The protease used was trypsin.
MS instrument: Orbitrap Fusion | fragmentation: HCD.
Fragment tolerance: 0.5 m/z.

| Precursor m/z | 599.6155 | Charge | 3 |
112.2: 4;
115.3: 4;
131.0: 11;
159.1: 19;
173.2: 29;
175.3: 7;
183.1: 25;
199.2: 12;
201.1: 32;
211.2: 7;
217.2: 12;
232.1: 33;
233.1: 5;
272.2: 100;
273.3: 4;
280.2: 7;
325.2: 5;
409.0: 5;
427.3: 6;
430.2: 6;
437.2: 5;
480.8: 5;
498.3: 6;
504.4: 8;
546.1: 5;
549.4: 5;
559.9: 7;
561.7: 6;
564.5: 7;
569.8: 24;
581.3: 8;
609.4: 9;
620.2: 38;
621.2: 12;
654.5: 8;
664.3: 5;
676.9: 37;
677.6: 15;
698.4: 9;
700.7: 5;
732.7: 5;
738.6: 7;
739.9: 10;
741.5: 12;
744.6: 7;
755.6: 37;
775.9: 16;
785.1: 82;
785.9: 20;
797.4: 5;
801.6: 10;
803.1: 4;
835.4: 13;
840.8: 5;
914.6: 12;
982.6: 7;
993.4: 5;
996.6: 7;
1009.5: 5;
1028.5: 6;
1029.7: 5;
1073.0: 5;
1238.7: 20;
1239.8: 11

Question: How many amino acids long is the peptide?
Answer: It has 15 residues.

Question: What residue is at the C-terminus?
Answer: It is arginine (R).

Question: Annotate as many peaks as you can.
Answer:
- 175.3: y1
- 201.1: a2
- 211.2: b2-18
- 232.1: y2
- 427.3: b4-18
- 569.8: y9^2
- 609.4: y5
- 620.2: y10^2
- 676.9: y11^2
- 741.5: y12^2
- 775.9: y13-18^2
- 785.1: y13^2
- 797.4: b7-18
- 803.1: b14-18^2
- 835.4: y7
- 982.6: y8

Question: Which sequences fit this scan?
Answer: EVSELTRFPEMMDGR
Match confidence: near certain, 99%

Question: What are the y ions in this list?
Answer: y1, y2, y5, y7, y8, y9, y10, y11, y12 and y13.

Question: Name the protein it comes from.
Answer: Bifunctional purine biosynthesis protein PurH (purH, A0AAX3W8S3), residues 54 to 68.

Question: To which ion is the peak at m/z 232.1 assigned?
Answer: m/z: 232.1 | Ion: y2 | Description: the last 2 residues (GR), charge 1+

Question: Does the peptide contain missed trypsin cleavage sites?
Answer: The number of missed sites is 1: after R7.